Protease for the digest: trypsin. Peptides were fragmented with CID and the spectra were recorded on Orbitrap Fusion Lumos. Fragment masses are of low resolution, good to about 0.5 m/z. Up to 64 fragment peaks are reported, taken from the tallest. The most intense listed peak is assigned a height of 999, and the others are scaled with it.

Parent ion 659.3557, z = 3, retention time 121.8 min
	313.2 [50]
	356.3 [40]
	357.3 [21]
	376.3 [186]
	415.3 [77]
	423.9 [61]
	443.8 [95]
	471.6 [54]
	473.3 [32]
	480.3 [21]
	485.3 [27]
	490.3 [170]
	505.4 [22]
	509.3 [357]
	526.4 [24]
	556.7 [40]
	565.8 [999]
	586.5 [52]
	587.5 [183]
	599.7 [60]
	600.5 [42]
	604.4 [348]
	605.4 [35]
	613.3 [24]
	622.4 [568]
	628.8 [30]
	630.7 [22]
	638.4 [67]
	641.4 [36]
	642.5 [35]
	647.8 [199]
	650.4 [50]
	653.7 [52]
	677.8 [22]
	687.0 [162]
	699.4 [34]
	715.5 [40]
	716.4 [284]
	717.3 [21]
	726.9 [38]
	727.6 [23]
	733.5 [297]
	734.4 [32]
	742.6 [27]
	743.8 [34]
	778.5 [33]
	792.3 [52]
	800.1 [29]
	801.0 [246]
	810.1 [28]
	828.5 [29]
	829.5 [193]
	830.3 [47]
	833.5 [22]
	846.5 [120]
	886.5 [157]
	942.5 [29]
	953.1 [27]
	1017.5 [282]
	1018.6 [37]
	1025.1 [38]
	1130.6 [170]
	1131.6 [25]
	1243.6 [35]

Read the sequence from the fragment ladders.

In neutral form, the 3+ precursor at m/z 659.3557 has a mass of 1975.045 Da.

Take water plus a proton (19.018) as the start and read the y series from the C-terminus:
y1 376.3: +357.3 = K(+229.16)
y2 490.3: +114.0 = N
y3 604.4: +114.1 = N
y4 733.5: +129.1 = E
y5 846.5: +113.0 = L/I
Delta (MH+ - last y): 1129.6 = a gap (residues unknown)

For the b series, read from the N-terminus and start from a proton (1.007):
b? 716.4: +715.4 = possibly E + K(+229.16), after taking off the terminal +229.16 (order not shown)
b? 829.5: +113.1 = L/I
b? 886.5: +57.0 = G
b? 1017.5: +131.0 = M
b? 1130.6: +113.1 = L/I
b? 1243.6: +113.0 = L/I

Sequence with mass gaps: {715.4}LGMLLENNK[+229.1629]. Read L as L or I.

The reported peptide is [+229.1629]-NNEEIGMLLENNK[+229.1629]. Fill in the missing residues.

Gap 715.4 -> [+229.1629]-NNEE (715.334)
Whole peptide: calculated 1975.045 Da, measured 1975.045.

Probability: 0.99
Peak labels: y1 376.3, b6^2 443.8, y2-NH3 473.3, y6^2 480.3, y2 490.3, b7^2 509.3, b8^2 565.8, b3 or y3-NH3 587.5, y3 604.4, y3 iso1 605.4, b9^2 622.4, b4-NH3 699.4, y4-H2O 715.5, b4 716.4, b4 iso1 717.3, y4 733.5, y4 iso1 734.4, b12^2 801.0, y5-H2O 828.5, b5 829.5, b5 iso1 830.3, y5 846.5, b6 886.5, b7 1017.5, b7 iso1 1018.6, b8 1130.6, b8 iso1 1131.6, b9 1243.6